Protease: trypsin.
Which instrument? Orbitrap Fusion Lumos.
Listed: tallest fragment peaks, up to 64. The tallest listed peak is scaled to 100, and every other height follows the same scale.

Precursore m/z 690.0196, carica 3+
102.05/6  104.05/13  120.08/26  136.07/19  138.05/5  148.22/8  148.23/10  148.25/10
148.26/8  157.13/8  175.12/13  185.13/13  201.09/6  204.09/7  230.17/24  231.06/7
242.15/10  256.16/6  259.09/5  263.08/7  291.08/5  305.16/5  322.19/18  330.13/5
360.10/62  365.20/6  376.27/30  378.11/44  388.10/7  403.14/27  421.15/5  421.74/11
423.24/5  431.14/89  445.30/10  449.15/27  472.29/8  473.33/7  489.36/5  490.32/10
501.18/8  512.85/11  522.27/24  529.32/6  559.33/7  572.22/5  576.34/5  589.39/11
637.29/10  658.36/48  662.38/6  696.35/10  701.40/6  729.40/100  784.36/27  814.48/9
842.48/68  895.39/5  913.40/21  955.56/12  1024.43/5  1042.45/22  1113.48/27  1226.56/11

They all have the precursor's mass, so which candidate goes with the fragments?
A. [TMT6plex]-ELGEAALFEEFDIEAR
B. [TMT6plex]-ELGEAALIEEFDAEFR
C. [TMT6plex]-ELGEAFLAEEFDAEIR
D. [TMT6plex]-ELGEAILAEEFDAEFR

D, peptide [TMT6plex]-ELGEAILAEEFDAEFR. b and y ions that find a matching peak: 5 for A, 11 for B, 5 for C and 15 for D.

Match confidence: 0.99
Fragment annotation:
- y1 +R, 175.12
- y2 +F, 322.19
- y4 +AE, 522.27
- y5 +D, 637.29
- y6 +F, 784.36
- y7 +E, 913.40
- y8 +E, 1042.45
- y9 +A, 1113.48
- y10 +L, 1226.56
- b2 +[TMT6plex]-EL, 472.29
- b3 +G, 529.32
- b4 +E, 658.36
- b5 +A, 729.40
- b6 +I, 842.48
- b7 +L, 955.56
- y2-NH3, 305.16
- y7-H2O, 895.39
- y8-H2O, 1024.43
- a5, 701.40
- a6, 814.48
- AI-CO internal, 157.13
- AI internal, 185.13
- EA internal, 201.09
- EE internal, 259.09
- AEE internal, 330.13
- immonium E, 102.05
- immonium F, 120.08
- intact tag, 230.17